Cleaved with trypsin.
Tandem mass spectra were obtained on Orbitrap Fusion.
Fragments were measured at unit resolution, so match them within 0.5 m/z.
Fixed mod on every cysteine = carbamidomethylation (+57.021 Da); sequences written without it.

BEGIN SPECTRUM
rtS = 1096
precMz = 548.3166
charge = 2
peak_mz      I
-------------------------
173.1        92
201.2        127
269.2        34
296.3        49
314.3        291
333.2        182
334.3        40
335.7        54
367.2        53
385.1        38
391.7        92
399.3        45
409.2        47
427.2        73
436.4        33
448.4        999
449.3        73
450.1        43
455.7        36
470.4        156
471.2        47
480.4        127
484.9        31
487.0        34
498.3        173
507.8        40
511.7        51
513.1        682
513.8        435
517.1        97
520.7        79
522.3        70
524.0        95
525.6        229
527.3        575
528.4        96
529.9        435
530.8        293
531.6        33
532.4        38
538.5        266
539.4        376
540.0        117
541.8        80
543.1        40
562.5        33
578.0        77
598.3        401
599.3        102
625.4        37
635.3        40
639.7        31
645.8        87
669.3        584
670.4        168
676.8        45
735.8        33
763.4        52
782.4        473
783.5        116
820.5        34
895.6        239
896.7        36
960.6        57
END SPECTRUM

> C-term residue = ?
R, that is, arginine.

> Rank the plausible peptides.
TVILAAGHGTR
Estimated probability: 99%

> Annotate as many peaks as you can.
173.1,a(2)
201.2,b(2)
296.3,b(3)-H2O
314.3,b(3)
333.2,y(3)
391.7,y(8)(2+)
399.3,a(4)
409.2,b(4)-H2O
427.2,b(4)
448.4,y(9)(2+)
470.4,y(4)
471.2,y(4) iso1
480.4,b(5)-H2O
498.3,b(5)
527.3,y(5)
528.4,y(5) iso1
539.4,precursor-H2O(2+)
598.3,y(6)
599.3,y(6) iso1
669.3,y(7)
670.4,y(7) iso1
763.4,b(8)
782.4,y(8)
783.5,y(8) iso1
820.5,b(9)
895.6,y(9)
896.7,y(9) iso1

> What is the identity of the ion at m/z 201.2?
m/z 201.2 corresponds to b(2), i.e. the first 2 residues (TV), charge 1+.

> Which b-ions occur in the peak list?
b2, b3, b4, b5, b8 and b9.

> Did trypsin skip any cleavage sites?
There are none.